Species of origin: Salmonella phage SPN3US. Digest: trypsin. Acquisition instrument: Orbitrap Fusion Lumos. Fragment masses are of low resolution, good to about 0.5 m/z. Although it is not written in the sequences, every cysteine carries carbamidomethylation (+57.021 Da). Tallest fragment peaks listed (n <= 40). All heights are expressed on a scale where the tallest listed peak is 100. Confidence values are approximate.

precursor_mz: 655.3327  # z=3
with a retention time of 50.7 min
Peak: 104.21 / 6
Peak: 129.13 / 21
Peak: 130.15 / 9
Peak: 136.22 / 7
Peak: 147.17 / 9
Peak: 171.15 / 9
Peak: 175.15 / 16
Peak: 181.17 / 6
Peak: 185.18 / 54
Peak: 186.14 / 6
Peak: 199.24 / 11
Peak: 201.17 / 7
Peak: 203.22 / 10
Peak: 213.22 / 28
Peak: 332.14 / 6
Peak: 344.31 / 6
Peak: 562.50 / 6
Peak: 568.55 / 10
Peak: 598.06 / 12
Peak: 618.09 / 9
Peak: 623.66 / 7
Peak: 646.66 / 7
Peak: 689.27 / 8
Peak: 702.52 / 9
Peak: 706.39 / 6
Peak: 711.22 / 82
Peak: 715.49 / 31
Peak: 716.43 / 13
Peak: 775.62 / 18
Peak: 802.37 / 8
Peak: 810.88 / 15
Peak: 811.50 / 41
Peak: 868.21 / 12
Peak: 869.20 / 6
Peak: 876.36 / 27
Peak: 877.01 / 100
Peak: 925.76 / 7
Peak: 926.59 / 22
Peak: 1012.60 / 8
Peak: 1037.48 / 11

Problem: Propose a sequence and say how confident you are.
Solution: LVMAEPEAHRDPLAMQR, probability 0.99

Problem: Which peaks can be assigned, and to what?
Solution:
  104.21 immonium M
  175.15 y1
  185.18 a2
  213.22 b2
  344.31 b3
  562.50 y9++
  598.06 y10++
  618.09 y16+++ or y5
  711.22 y12++
  715.49 y6
  716.43 y6 iso1
  775.62 y13++
  810.88 y14++
  876.36 y15++